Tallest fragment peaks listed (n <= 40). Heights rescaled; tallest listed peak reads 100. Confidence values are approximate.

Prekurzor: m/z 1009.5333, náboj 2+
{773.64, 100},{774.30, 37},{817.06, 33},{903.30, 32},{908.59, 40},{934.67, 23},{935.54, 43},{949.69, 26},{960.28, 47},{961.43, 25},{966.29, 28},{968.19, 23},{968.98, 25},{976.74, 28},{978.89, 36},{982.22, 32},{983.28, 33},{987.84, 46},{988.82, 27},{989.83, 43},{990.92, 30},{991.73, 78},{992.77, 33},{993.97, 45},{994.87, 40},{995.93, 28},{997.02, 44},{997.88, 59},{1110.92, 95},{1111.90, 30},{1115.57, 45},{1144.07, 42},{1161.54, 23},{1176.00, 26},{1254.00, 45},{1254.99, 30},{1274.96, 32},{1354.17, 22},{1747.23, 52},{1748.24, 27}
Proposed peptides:
1) GGGVDSPPQLPLTAEVLDPR: probable, 90%
Mods: none; Error: +2.0 ppm; Bond coverage: 4 of 19; Stretches of unproven order: G1-D5, P7-L10, P11-D18, P19-R20
Peak annotations:
{773.64, 100} = y14^2,{774.30, 37} = unassigned,{817.06, 33} = y15^2,{903.30, 32} = unassigned,{908.59, 40} = b10,{934.67, 23} = unassigned,{935.54, 43} = unassigned,{949.69, 26} = unassigned,{960.28, 47} = unassigned,{961.43, 25} = unassigned,{966.29, 28} = unassigned,{968.19, 23} = unassigned,{968.98, 25} = unassigned,{976.74, 28} = unassigned,{978.89, 36} = unassigned,{982.22, 32} = unassigned,{983.28, 33} = unassigned,{987.84, 46} = unassigned,{988.82, 27} = unassigned,{989.83, 43} = unassigned,{990.92, 30} = unassigned,{991.73, 78} = unassigned,{992.77, 33} = unassigned,{993.97, 45} = unassigned,{994.87, 40} = unassigned,{995.93, 28} = unassigned,{997.02, 44} = unassigned,{997.88, 59} = unassigned,{1110.92, 95} = y10,{1111.90, 30} = y10 M+1,{1115.57, 45} = unassigned,{1144.07, 42} = unassigned,{1161.54, 23} = unassigned,{1176.00, 26} = unassigned,{1254.00, 45} = unassigned,{1254.99, 30} = unassigned,{1274.96, 32} = unassigned,{1354.17, 22} = unassigned,{1747.23, 52} = b18,{1748.24, 27} = unassigned

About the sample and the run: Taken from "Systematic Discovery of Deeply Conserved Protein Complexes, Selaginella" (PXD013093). The sample was taken from Selaginella moellendorffii. Experimental condition: run type: fraction series; material: green tissue; extract: native protein extract, size exclusion chromatography; fraction: SEC fraction 20. The peptides come from proteins digested with trypsin. The instrument in this experiment was Orbitrap Fusion Lumos. Expect fragment mass errors of up to 0.5 m/z.